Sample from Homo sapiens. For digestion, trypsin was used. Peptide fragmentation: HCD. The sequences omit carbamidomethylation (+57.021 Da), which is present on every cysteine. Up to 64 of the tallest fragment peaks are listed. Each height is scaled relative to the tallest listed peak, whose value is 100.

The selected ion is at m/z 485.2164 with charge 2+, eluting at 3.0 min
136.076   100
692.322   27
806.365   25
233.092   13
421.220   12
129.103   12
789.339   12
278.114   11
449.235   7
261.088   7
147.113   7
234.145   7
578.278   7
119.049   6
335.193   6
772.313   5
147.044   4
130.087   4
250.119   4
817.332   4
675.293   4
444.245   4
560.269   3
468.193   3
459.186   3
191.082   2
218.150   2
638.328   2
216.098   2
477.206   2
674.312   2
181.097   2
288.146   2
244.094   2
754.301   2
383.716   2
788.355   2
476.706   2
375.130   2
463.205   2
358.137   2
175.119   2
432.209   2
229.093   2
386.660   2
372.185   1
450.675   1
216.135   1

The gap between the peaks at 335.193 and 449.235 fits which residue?
Here the gap is 114.042, a match for asparagine (N) with its residue mass of 114.043.

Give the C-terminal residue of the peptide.
Lysine (K).

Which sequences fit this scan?
YNNENTSK, confident, 99%

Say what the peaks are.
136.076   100 immonium Y
692.322   27 y6
806.365   25 y7
233.092   13 none
421.220   12 none
129.103   12 y1-H2O
789.339   12 y7-NH3
278.114   11 b2
449.235   7 y4
261.088   7 b2-NH3
147.113   7 y1
234.145   7 y2
578.278   7 y5
119.049   6 none
335.193   6 y3
772.313   5 none
147.044   4 none
130.087   4 y1-NH3
250.119   4 a2
817.332   4 none
675.293   4 y6-NH3
444.245   4 none
560.269   3 y5-H2O
468.193   3 none
459.186   3 int NENT
191.082   2 none
218.150   2 none
638.328   2 none
216.098   2 int NT
477.206   2 none
674.312   2 y6-H2O
181.097   2 none
288.146   2 none
244.094   2 int NE
754.301   2 none
383.716   2 none
788.355   2 y7-H2O
476.706   2 parent-NH3^2
375.130   2 b3-NH3
463.205   2 none
358.137   2 int NNE
175.119   2 none
432.209   2 y4-NH3
229.093   2 int NN
386.660   2 none
372.185   1 none
450.675   1 none
216.135   1 y2-H2O